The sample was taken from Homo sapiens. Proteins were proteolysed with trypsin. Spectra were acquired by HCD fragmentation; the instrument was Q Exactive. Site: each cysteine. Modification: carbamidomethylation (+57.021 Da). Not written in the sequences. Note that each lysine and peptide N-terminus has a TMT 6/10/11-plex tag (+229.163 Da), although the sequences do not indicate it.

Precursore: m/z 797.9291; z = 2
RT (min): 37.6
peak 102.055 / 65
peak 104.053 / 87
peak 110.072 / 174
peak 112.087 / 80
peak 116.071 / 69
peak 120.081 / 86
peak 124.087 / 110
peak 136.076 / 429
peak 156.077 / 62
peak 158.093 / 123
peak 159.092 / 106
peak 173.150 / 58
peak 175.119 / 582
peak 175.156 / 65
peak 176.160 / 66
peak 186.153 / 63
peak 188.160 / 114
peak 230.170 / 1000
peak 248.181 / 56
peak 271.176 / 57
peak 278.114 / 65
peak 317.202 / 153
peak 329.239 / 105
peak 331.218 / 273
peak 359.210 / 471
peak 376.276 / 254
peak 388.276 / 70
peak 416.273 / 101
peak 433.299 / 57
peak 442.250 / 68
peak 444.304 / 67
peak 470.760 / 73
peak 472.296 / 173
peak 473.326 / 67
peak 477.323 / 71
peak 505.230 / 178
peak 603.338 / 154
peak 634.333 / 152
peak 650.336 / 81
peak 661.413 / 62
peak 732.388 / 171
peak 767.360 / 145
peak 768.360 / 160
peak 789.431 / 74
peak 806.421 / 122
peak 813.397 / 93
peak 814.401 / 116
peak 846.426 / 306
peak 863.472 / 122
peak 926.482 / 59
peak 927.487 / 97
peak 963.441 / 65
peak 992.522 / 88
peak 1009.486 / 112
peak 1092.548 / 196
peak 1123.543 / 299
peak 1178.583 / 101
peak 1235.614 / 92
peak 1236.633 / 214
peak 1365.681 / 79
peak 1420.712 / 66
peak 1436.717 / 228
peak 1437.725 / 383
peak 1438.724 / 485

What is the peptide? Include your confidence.
EIMENYNIALR
Probability correct: 99%
Alternative assignments: nothing close

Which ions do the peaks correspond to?
whole tag at 230.170; y1 at 175.119; b1 at 359.210; imm. Y at 136.076; b5 at 846.426; b7 at 1123.543; a1 at 331.218; b8 at 1236.633; b2 at 472.296; b4 at 732.388; b3 at 603.338; y1-NH3 at 158.093; y7 at 863.472; b6 at 1009.486; y8 at 992.522; imm. M at 104.053; imm. R-NH3 at 112.087; a2 at 444.304; b10 at 1420.712; imm. E at 102.055; y2-NH3 at 271.176

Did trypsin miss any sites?
No missed cleavages.